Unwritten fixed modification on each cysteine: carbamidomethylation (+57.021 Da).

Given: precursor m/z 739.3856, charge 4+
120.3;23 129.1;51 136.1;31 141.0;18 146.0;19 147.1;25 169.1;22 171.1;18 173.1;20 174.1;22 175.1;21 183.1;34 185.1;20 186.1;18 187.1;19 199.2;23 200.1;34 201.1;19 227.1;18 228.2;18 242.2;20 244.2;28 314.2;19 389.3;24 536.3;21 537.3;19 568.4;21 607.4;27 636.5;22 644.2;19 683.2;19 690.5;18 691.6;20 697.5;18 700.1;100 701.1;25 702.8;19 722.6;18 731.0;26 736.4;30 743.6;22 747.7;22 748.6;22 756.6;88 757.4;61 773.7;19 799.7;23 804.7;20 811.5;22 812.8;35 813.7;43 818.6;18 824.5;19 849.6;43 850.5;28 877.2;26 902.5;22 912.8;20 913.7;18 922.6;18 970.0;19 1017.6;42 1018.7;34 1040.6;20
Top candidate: not identified
Precursor neutral mass: 2953.513 Da

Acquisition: Derived from Homo sapiens. Recorded for this sample: material: endomyocardial biopsy, amyloid-rich microdissected area; clinical group: cardiac amyloidosis; extract: S-Trap tryptic digest. Cleaved with trypsin. Which instrument and fragmentation? Orbitrap Fusion and HCD. Fragment m/z values are accurate only to about 0.5.